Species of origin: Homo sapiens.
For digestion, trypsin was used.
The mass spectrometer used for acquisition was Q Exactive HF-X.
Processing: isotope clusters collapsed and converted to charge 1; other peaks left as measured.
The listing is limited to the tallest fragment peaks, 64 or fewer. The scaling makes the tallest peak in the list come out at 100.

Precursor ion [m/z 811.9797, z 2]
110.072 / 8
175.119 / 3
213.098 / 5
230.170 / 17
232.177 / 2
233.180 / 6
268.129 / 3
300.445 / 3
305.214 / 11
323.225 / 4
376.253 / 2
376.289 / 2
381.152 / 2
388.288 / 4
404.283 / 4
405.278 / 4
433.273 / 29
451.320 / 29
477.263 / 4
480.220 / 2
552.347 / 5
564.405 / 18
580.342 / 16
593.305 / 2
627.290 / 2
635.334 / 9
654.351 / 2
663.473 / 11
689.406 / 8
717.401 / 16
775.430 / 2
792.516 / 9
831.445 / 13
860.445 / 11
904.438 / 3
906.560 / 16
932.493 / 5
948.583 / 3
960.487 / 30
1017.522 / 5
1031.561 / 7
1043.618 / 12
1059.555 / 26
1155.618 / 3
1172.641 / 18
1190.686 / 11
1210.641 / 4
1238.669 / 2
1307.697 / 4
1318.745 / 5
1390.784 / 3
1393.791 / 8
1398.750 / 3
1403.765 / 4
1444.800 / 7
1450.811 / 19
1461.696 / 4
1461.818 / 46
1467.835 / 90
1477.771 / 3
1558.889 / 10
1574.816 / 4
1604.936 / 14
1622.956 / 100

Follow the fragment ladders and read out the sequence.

The neutral mass is 1621.945 Da for the 2+ precursor at m/z 811.9797.

y series (read from the C-terminus; start 19.018, water plus a proton):
y1 451.320: +432.302 = K(+304.21)
y2 564.405: +113.085 = L/I
y3 663.473: +99.068 = V
y4 792.516: +129.043 = E
y5 906.560: +114.044 = N
y6 1043.618: +137.058 = H
y7 1190.686: +147.068 = F
Intact peptide (MH+) less the final y ion: 432.27 = Q with the terminal +304.21

The b ions, taken from the N-terminus, build up from a proton (1.007):
b1 433.273: +432.266 = Q with the terminal +304.21
b2 580.342: +147.069 = F
b3 717.401: +137.059 = H
b4 831.445: +114.044 = N
b5 960.487: +129.042 = E
b6 1059.555: +99.068 = V
b7 1172.641: +113.086 = L/I
Interval from the last b ion to the full peptide (MH+ less H2O): 432.30 = K(+304.21)

[TMTpro]-QFHNEVLK[TMTpro], calculated mass 1621.944 Da, is the peptide that was matched. These steps cannot tell L from I.

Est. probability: 99%
Labelled peaks: 1622.956 precursor, 960.487 b5, 451.320 y1, 433.273 b1, 1059.555 b6, 1172.641 b7, 564.405 y2, 906.560 y5, 580.342 b2, 717.401 b3, 831.445 b4, 1043.618 y6, 305.214 tag ion, 1190.686 y7, 663.473 y3, 792.516 y4, 689.406 a3, 110.072 immonium H, 1031.561 a6, 552.347 a2, 932.493 a5, 405.278 a1, 1155.618 b7-NH3, 480.220 HNEV internal, 381.152 HNE internal